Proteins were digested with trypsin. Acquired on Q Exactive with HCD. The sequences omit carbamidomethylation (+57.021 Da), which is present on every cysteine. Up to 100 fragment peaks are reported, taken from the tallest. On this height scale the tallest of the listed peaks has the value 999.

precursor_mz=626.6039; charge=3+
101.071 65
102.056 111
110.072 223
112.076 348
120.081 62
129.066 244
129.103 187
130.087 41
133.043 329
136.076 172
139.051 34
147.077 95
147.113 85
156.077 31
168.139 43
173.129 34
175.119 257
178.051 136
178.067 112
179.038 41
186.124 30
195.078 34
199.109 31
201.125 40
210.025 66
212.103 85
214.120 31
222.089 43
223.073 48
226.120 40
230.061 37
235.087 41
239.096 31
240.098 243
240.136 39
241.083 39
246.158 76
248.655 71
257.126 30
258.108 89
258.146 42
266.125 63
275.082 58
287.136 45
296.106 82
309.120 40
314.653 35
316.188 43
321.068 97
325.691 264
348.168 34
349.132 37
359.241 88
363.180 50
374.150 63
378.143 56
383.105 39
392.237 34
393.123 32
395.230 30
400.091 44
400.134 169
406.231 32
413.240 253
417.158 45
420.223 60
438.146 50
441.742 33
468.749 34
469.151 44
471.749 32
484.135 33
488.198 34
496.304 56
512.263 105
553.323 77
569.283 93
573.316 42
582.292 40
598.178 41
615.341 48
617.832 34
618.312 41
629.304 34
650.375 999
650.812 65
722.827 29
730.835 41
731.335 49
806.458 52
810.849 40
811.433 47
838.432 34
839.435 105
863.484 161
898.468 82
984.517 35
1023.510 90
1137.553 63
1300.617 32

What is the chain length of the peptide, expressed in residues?
Number of residues: 15.

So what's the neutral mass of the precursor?
Neutral mass: 1876.790 Da; formula: (m/z − 1.00728) × 3.

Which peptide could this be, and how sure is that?
EQCCYNCGK[+27.9949]PGHLAR
Probability: 0.90

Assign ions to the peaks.
175.119 is y1 +R, 246.158 is y2 +A, 359.241 is y3 +L, 496.304 is y4 +H, 248.655 is y4++, 553.323 is y5 +G, 650.375 is y6 +P, 325.691 is y6++, 806.458 is y7 +K[+27.9949], 863.484 is y8 +G, 1023.510 is y9 +C, 512.263 is y9++, 1137.553 is y10 +N, 569.283 is y10++, 1300.617 is y11 +Y, 650.812 is y11++, 730.835 is y12++ +C, 810.849 is y13++ +C, 258.108 is b2 +EQ, 240.136 is y4-NH3++, 395.230 is y7-NH3++, 240.098 is b2-H2O, 241.083 is b2-NH3, 400.134 is b3-H2O, 102.056 is a1, 186.124 is internal GK[+27.9949]-CO, 214.120 is internal GK[+27.9949], 275.082 is internal NC, 321.068 is internal CC, 374.150 is internal CGK[+27.9949], 438.146 is internal CYN, 484.135 is internal CCY, 598.178 is internal CCYN, 101.071 is Q immonium, 110.072 is H immonium, 133.043 is C(cam) immonium, 136.076 is Y immonium, 731.335 is y12++ iso1